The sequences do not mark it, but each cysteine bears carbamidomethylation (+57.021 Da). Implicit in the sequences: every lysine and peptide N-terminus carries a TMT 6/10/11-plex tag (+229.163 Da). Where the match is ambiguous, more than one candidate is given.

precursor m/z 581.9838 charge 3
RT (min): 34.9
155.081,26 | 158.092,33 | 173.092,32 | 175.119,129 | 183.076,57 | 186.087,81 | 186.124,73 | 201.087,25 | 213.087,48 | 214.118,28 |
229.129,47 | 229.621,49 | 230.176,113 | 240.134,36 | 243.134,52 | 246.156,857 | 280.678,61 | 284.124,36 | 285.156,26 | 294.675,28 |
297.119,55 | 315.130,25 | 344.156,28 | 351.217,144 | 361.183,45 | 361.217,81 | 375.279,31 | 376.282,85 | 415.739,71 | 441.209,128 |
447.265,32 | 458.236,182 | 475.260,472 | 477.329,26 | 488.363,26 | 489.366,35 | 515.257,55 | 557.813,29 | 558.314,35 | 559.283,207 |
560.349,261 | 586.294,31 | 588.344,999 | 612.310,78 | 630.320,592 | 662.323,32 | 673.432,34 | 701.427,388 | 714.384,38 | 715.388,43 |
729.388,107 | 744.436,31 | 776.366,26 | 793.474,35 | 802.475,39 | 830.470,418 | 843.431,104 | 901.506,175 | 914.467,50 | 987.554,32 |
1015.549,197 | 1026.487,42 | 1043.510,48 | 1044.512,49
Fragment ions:
int AT-H2O 155.081
y1-NH3 158.092
int AT 173.092
y1 175.119
int EA-H2O 183.076
int AN 186.087
int NV-CO 186.124
int EA 201.087
int PD 213.087
int NV 214.118
y2-NH3 229.129
y4(2+) 229.621
int IE 243.134
y2 246.156
int PDA 284.124
int ANV 285.156
int EAN-H2O 297.119
int EAN 315.130
y3-NH3 344.156
y3 361.183
y4-NH3 441.209
y4 458.236
y5 559.283
b3 588.344
y6-H2O 612.310
y6 630.320
b4 701.427
y7 729.388
a5 802.475
b5 830.470
y8 843.431
b6 901.506
y9 914.467
a7 987.554
b7 1015.549
y10-NH3 1026.487
y10 1043.510
y10+i 1044.512
Putative peptide: MNIIEANVATPDAR 0.99
Calculated mass: 1742.9188 Da
Mass error: +6.2 ppm
Protein match: 6,7-dimethyl-8-ribityllumazine synthase (ribH, P61717)

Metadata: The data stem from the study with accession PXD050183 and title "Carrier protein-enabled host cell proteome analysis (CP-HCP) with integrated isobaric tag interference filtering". Derived from Escherichia coli. Sample conditions: strain: DH5-alpha; material: cell lysate digest; medium: LB broth. Protease used: trypsin. Measured on Orbitrap Fusion (HCD).